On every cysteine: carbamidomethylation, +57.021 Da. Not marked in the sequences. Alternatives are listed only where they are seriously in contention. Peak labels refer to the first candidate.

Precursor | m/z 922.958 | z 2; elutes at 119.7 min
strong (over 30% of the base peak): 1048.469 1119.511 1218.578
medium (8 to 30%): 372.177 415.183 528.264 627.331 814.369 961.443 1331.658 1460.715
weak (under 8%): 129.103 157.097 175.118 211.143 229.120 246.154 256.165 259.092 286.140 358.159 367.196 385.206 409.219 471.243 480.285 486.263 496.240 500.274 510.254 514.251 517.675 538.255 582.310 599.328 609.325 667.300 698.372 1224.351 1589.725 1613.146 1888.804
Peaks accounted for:
m/z 129.103: a2
m/z 157.097: b2
m/z 175.118: y1
m/z 229.120: int VE
m/z 246.154: y2
m/z 256.165: b3
m/z 259.092: int EE
m/z 286.140: int GVE
m/z 358.159: int VEE
m/z 367.196: b4-H2O
m/z 372.177: int EEL
m/z 385.206: b4
m/z 409.219: y3
m/z 415.183: int GVEE
m/z 471.243: int VEEL
m/z 496.240: b5-H2O
m/z 514.251: b5
m/z 538.255: y4
m/z 609.325: b6-H2O
m/z 627.331: b6
m/z 667.300: y5
m/z 814.369: y6
m/z 961.443: y7
m/z 1048.469: y8
m/z 1119.511: y9
m/z 1218.578: y10
m/z 1331.658: y11
m/z 1460.715: y12
m/z 1589.725: y13
Suggested sequence: VGVEELVASFFEEYAR
Probability: 99%
Monoisotopic mass: 1843.8992 Da
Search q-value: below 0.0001
Protein match: polynucleotide adenylyltransferase (SMACR_01794, A0A8S9A3G2)
Location: 241-256
Organism: Sordaria macrospora
Precursor neutral mass: 1843.901 Da
Order not fixed by the main ion series: V1-G2

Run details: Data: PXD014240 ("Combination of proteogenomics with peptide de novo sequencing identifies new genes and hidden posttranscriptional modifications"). Sample origin: Sordaria macrospora. Sample conditions: strain: R19027 (wild type); genotype: wild type; genome: PRJNA391581; material: mycelium; time: 7 days; medium: BMM liquid medium; method: trypsin digestion, pH 8. Enzyme: trypsin.